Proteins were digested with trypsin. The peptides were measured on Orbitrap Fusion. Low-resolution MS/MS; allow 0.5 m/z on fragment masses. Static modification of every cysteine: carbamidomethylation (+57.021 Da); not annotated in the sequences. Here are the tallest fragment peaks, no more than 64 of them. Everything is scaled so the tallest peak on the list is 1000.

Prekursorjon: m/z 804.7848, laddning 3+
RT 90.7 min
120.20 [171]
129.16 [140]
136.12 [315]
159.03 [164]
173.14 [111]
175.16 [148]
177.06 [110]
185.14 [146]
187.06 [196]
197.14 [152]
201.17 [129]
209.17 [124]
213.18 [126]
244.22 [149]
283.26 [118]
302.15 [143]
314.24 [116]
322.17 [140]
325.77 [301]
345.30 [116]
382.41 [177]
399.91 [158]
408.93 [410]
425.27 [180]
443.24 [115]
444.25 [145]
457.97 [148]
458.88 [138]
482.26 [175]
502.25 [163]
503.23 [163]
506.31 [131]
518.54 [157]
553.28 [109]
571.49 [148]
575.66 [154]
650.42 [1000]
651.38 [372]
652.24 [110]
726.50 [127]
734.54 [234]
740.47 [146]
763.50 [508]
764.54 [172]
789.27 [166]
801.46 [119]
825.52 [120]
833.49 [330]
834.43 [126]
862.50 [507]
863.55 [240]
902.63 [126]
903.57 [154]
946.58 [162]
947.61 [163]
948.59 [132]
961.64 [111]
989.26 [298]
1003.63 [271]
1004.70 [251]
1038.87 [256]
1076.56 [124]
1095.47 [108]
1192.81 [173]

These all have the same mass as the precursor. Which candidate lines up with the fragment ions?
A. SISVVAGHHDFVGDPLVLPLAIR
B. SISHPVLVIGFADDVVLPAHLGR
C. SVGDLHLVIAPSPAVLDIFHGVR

Candidate B. b and y ions matched: 6 for A, 23 for B and 5 for C.

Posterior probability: 99%
Fragment matches: {"650.42": "y6", "763.50": "y7", "862.50": "y8", "651.38": "y6 isotope", "833.49": "b8", "325.77": "y6++", "1003.63": "b10", "863.55": "y8 isotope", "734.54": "b7", "425.27": "b4", "382.41": "y7++", "482.26": "y4", "764.54": "y7 isotope", "120.20": "imm F", "502.25": "b10++", "946.58": "b9", "175.16": "y1", "201.17": "b2", "726.50": "b14++", "213.18": "b4++", "834.43": "b8 isotope", "1076.56": "y10", "825.52": "b16++", "345.30": "y3", "961.64": "y9", "173.14": "a2 or y3++", "553.28": "y5"}